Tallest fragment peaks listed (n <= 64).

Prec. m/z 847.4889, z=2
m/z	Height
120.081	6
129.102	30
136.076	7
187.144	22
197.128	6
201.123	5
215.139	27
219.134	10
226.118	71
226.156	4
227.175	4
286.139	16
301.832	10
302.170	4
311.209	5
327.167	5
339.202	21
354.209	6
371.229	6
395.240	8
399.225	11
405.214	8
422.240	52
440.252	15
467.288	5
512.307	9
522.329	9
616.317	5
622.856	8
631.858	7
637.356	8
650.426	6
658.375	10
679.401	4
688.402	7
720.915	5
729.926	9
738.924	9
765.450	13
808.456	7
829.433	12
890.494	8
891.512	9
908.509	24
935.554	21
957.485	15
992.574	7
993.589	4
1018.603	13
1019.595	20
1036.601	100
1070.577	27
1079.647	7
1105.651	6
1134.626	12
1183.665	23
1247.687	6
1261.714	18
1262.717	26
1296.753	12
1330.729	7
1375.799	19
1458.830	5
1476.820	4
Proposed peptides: {"KPPTIIDGLTPQITLS": 0.90}
Elemental formula: C77H132N18O24
Backbone bonds with an ion: 7 of 15
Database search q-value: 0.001
Source protein: Peptide N-acetyl-beta-D-glucosaminyl asparaginase amidase A N-terminal domain-containing protein (SMACR_08359, A0A8S8ZKQ0)
Protein positions: 522-537
Organism: Sordaria macrospora
Residues the ladder does not order: K1-P2, P3-I6, G8-L9, P11-Q12, I13-T14, L15-S16
Fragment annotation: 201.123: y2-H2O | 219.134: y2 | 226.156: b2 | 286.139: IDG internal | 302.170: y3-H2O | 327.167: TPQ internal | 339.202: PQI internal | 399.225: IIDG internal | 440.252: LTPQ internal | 522.329: PPTII internal | 637.356: PPTIID internal | 650.426: b6 | 658.375: y6 | 765.450: b7 | 935.554: b9 | 1036.601: b10 | 1261.714: b12 | 1262.717: b12 M+1 | 1458.830: b14-NH3

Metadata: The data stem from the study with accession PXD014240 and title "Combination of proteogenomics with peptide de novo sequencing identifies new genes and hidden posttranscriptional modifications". The material is from Sordaria macrospora. Sample details: strain: R19027 (wild type); genotype: wild type; genome: PRJNA391581; material: mycelium; time: 7 days; medium: BMM liquid medium; method: trypsin digestion, pH 8. Protein digestion was performed with trypsin.